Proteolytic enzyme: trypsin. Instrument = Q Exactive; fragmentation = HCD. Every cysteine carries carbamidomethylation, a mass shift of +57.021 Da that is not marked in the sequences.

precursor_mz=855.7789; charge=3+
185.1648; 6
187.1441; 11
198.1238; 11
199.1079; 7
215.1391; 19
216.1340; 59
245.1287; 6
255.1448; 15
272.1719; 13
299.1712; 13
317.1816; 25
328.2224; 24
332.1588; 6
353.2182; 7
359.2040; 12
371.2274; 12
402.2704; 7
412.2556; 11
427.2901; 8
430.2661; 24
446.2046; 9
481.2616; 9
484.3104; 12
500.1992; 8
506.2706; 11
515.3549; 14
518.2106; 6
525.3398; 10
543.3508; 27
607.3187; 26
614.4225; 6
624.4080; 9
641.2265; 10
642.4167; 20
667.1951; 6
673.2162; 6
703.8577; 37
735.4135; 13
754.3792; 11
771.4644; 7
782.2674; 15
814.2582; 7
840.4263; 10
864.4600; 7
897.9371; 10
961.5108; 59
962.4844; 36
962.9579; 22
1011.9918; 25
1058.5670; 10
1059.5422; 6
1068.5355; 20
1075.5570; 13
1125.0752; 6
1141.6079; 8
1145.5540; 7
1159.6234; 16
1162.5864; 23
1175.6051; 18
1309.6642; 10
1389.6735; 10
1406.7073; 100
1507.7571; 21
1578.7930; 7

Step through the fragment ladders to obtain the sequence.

A precursor at m/z 855.7789 with charge 3+ means a neutral mass of 2564.315 Da.

y ions read from the C-terminal end; the starting point is water plus a proton (19.018):
y2 272.1719: +253.1541 = a gap that could be P + R
y3 359.2040: +87.0321 = S
y4 506.2706: +147.0666 = F
y5 607.3187: +101.0481 = T
y6 735.4135: +128.0948 = K
y7 864.4600: +129.0465 = E
y8 961.5108: +97.0508 = P
y9 1075.5570: +114.0462 = N
y10 1162.5864: +87.0294 = S
y11 1309.6642: +147.0778 = F
y12 1406.7073: +97.0431 = P
y13 1507.7571: +101.0498 = T
y14 1578.7930: +71.0359 = A
Gap between the last y ion and the whole peptide (MH+): 986.53 = a gap, left open

b ions, from the N-terminus, starting at a proton (1.007):
b2 216.1340: +215.1267 = a gap that could be K + S
b3 317.1816: +101.0476 = T
b4 430.2661: +113.0845 = L/I
b5 543.3508: +113.0847 = L/I
b6 642.4167: +99.0659 = V
b7 771.4644: +129.0477 = E
b 1058.5670: +287.1026 = a gap, left open
b 1159.6234: +101.0564 = T

b 771.4644 plus y 1578.7930 differs from the neutral mass plus two protons by 216.07 = a gap that could be D + T, or E + S

These steps get as far as <gap 215.1267>TLLVE<gap 216.07>ATPFSNPEKTFS<gap 253.1541>, leaving the gaps open. Any L could be I.

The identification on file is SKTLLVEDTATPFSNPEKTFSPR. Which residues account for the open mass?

215.1267: SK, 215.127 by calculation
216.07: DT, 216.075 by calculation
253.1541: PR, 253.154 by calculation
Calculated mass 2564.312 Da; observed 2564.315 Da.

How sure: confident, 99%
Assigned peaks:
* 1406.7073 = y12
* 961.5108 = y8
* 216.1340 = b2
* 703.8577 = y12^2+
* 543.3508 = b5
* 607.3187 = y5
* 1011.9918 = y18^2+
* 317.1816 = b3
* 430.2661 = b4
* 328.2224 = internal-TLL
* 1162.5864 = y10
* 1507.7571 = y13
* 1068.5355 = y19^2+
* 642.4167 = b6
* 215.1391 = internal-TL
* 1175.6051 = y21^2+
* 1159.6234 = b11
* 255.1448 = y2-NH3
* 515.3549 = a5
* 1075.5570 = y9
* 272.1719 = y2
* 735.4135 = y6
* 299.1712 = b3-H2O
* 359.2040 = y3
* 412.2556 = b4-H2O
* 754.3792 = y13^2+
* 506.2706 = y4
* 198.1238 = b2-H2O
* 187.1441 = internal-TL-CO
* 840.4263 = y15^2+
* 1389.6735 = y12-NH3
* 1309.6642 = y11
* 1058.5670 = b10
* 897.9371 = y16^2+
* 525.3398 = b5-H2O
* 624.4080 = b6-H2O
* 446.2046 = internal-PFSN
* 481.2616 = y8^2+
* 1141.6079 = b11-H2O
* 427.2901 = internal-TLLV
* 402.2704 = a4
* 771.4644 = b7
* 1145.5540 = y10-NH3
* 199.1079 = b2-NH3
* 864.4600 = y7
* 1578.7930 = y14
* 1125.0752 = y20^2+
* 245.1287 = y4-NH3^2+
* 332.1588 = internal-PFS
* 614.4225 = a6
* 1059.5422 = y19-H2O^2+